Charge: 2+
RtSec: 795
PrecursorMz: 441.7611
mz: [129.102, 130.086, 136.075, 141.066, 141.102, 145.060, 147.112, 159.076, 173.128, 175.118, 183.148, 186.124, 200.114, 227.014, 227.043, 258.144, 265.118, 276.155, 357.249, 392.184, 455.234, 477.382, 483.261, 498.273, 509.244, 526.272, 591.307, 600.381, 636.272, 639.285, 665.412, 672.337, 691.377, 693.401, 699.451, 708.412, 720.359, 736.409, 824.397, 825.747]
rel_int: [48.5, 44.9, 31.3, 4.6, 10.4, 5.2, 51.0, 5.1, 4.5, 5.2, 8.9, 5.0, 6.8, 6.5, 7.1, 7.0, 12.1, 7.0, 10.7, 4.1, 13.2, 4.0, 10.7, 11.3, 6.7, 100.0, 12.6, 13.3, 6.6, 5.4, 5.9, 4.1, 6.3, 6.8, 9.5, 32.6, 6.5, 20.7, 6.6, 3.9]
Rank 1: [Carbamyl]-RPSAAPIK (80%); else other (20%)
Precursor neutral mass: 881.508 Da
Fragment assignments: 526.272: b5; 147.112: y1; 129.102: y1-H2O; 130.086: y1-NH3; 708.412: a7; 736.409: b7; 455.234: b4; 498.273: a5; 357.249: y3; 200.114: b1; 509.244: b5-NH3; 159.076: int. SA; 141.066: int. SA-H2O

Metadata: Biological source: Homo sapiens. Sample conditions: strain: HepG2-NTCP-K7; material: cell extract; time: 5 min; extract: streptavidin bead pull-down, urea elution. Peptides were generated by digestion with trypsin. Which instrument and fragmentation? Orbitrap Exploris 480 and HCD.